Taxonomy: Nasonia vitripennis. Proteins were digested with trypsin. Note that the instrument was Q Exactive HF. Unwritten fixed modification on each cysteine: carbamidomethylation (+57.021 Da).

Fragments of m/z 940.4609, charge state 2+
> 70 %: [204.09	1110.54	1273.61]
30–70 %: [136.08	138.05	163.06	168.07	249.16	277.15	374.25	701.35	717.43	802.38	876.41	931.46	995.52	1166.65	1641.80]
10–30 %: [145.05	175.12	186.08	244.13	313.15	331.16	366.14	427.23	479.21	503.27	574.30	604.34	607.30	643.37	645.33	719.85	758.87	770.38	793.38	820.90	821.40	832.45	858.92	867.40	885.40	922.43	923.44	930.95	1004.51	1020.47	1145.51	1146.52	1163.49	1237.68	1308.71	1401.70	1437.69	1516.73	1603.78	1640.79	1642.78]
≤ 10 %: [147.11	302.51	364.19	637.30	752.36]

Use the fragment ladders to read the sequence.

The precursor has m/z 940.4609 and charge 2+, which gives a neutral mass of 1878.907 Da.

In the y series, reading runs from the C-terminus and begins at water plus a proton (19.018):
y1 147.11: +128.09 = K
y3 374.25: +227.14 = a gap that fits A + R, or L/I + N, or Q + V (order open)
y5 604.34: +230.09 = a gap that fits E + T, or M + V (order open)
y6 717.43: +113.09 = L/I
y7 832.45: +115.02 = D
y8 995.52: +163.07 = Y
y9 1110.54: +115.02 = D
y10 1273.61: +163.07 = Y
y11 1401.70: +128.09 = K
y12 1516.73: +115.03 = D
y13 1603.78: +87.05 = S
The whole peptide (MH+) lies 276.13 above the last y ion, matching a gap that fits L/I + Y (order open)

Series: b; read from: N-terminus; start: a proton (1.007):
b2 277.15: +276.14 = a gap that fits L/I + Y (order open)
b3 364.19: +87.04 = S
b4 479.21: +115.02 = D
b5 607.30: +128.09 = K
b6 770.38: +163.08 = Y
b7 885.40: +115.02 = D
b9 1163.49: +278.09 = a gap that fits D + Y, or F + M, or M + M(+15.99) (order open)

So far the sequence reads <gap 276.14>SDKYDYDL<gap 230.09><gap 227.14>K, with masses in place of the unread parts. L stands for leucine or isoleucine, which have the same mass.

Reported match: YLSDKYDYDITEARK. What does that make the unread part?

YL accounts for the 276.14 gap (calc. 276.147).
TE accounts for the 230.09 gap (calc. 230.090).
AR accounts for the 227.14 gap (calc. 227.138).
Its calculated mass is 1878.900 Da, and the precursor gives 1878.907.

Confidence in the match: 99%
Fragment matches: y1 147.11 | y3 374.25 | y5 604.34 | y6 717.43 | y7 832.45 | y8 995.52 | y9 1110.54 | y10 1273.61 | y10++ 637.30 | y11 1401.70 | y11++ 701.35 | y12 1516.73 | y12++ 758.87 | y13 1603.78 | y13++ 802.38 | y14++ 858.92 | b2 277.15 | b3 364.19 | b4 479.21 | b5 607.30 | b6 770.38 | b7 885.40 | b9 1163.49 | b14++ 867.40 | y13-H2O++ 793.38 | b6-H2O 752.36 | a2 249.16 | p-H2O++ 931.46 | internal DK 244.13 | internal SDK-H2O 313.15 | internal SDK 331.16 | imm Y 136.08